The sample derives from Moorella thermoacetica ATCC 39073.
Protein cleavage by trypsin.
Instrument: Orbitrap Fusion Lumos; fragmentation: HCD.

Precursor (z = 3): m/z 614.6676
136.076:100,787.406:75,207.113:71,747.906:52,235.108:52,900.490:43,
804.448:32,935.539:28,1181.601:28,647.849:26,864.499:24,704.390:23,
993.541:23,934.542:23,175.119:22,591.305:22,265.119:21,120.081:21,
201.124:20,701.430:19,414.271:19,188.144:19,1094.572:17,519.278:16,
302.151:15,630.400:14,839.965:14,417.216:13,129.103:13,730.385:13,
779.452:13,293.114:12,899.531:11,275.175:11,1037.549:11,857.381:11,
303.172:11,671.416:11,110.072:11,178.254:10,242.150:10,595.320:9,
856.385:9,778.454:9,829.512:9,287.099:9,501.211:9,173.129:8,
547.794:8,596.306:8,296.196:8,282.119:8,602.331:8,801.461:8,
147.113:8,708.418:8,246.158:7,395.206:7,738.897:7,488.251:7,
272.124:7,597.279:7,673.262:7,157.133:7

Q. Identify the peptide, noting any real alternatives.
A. YAISLLSGHLGGANELAR
Probability correct: 0.99
Also possible: none

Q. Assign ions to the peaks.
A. {"110.072": "immonium H", "136.076": "immonium Y", "173.129": "int(IS-CO)", "175.119": "y1", "201.124": "int(IS)", "207.113": "a2", "235.108": "b2", "246.158": "y2", "282.119": "int(SGH)", "395.206": "int(LSGH)", "417.216": "b4-H2O", "519.278": "y10^2", "547.794": "y11^2", "591.305": "y12^2", "602.331": "y5", "647.849": "y13^2", "704.390": "y14^2", "730.385": "y7", "738.897": "y15-H2O^2", "747.906": "y15^2", "787.406": "y8", "804.448": "y16^2", "839.965": "y17^2", "900.490": "y9", "1037.549": "y10", "1094.572": "y11", "1181.601": "y12"}

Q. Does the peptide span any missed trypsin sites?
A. The peptide contains none.

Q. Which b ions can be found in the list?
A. b2.

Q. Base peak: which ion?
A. You are looking at immonium Y at m/z 136.076, which corresponds to the immonium ion of tyrosine.